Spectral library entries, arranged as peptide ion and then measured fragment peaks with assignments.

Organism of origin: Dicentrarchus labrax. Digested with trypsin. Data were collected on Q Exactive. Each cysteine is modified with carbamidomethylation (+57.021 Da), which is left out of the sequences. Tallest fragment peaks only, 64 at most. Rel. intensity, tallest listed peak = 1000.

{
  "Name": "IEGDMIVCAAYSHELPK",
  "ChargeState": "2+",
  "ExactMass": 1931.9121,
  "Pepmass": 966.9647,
  "mz_values": [136.076,136.881,147.112,150.594,185.165,185.479,195.076,196.769,197.128,213.087,223.962,227.067,243.134,244.166,245.077,245.132,246.698,284.088,302.097,302.946,339.129,342.383,344.202,357.249,415.126,415.181,433.140,470.225,518.228,546.225,547.322,554.878,631.317,645.291,698.180,701.322,710.382,787.092,819.309,832.446,873.450,907.486,918.376,932.396,944.482,1015.526,1031.458,1147.587,1175.553,1176.561,1274.618,1373.707,1531.623,1770.903,1932.248],
  "intensity_values": [297,214,290,198,226,191,223,340,275,344,231,226,505,621,335,263,198,359,333,211,286,246,202,268,269,264,270,575,359,314,333,208,236,252,248,304,371,273,329,389,329,240,382,390,445,415,503,276,682,900,1000,310,242,348,240],
  "ion": ["imm Y","","y1","","","","","","","","","","b2","y2","","","","EGD-H2O internal","EGD internal","","","","MIV internal","y3","","b4","EGDM internal","","a5","b5","","","","","","","y6","","","","y7","","","","y8","y9","","","y10","y10 iso1","y11","","","",""]
}
Certainty: 0.99

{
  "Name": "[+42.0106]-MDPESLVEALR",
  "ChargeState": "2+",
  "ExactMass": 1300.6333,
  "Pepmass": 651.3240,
  "mz_values": [98.060,101.071,102.055,104.053,110.072,112.040,120.081,129.102,136.076,146.063,158.092,174.058,175.119,185.092,195.077,199.108,199.180,201.124,213.087,213.159,227.102,271.176,288.203,289.085,295.129,296.124,300.155,312.155,314.134,324.119,342.129,342.213,359.240,369.020,386.138,399.223,409.208,411.151,422.203,427.217,429.161,488.282,498.280,507.285,524.235,526.287,564.799,584.202,587.351,697.286,700.434,746.398,747.411,769.455,787.466,788.402,898.497,916.422,916.509,1013.460,1013.561,1128.590,1169.471,1218.483],
  "intensity_values": [84,38,69,170,31,31,138,26,43,258,24,363,256,97,39,341,42,32,95,30,438,28,79,68,29,225,33,40,222,36,131,45,238,24,37,32,69,120,34,48,45,489,63,270,63,39,23,78,725,26,368,27,50,27,1000,31,103,32,401,27,444,40,23,23],
  "ion": ["","","imm E","imm M","","","","","","a1","y1-NH3","b1","y1","DP-CO internal","","PE-CO internal","","SL internal","DP internal","LV internal","PE internal","y2-NH3","y2","b2","","PES-H2O internal","VEA internal","","PES internal","DPE-H2O internal","DPE internal","y3-NH3","y3","","b3","","","","","PESL internal","DPES internal","y4","y9-H2O++","y9++","","PESLV internal","y10++","b5-H2O","y5","b6-H2O","y6","","","y7-H2O","y7","","y8-H2O","","y8","","y9","y10","",""]
}
Certainty: 0.99